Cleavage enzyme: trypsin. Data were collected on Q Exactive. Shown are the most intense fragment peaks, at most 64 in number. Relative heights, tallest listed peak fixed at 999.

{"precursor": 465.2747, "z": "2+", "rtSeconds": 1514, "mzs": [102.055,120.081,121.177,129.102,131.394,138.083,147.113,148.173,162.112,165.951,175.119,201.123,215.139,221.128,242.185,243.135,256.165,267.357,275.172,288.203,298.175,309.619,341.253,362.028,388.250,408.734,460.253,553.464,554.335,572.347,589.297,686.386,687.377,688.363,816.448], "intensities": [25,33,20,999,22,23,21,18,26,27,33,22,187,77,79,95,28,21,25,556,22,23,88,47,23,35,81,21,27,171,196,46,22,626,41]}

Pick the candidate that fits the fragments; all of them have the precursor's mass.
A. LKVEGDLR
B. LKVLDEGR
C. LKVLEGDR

Answer: A

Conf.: almost certain
Assignments: y6 at 688.363 | y2 at 288.203 | y5 at 589.297 | b3 at 341.253 | y4 at 460.253 | b2 at 242.185 | y7 at 816.448 | y7²⁺ at 408.734 | y1 at 175.119 | E immonium at 102.055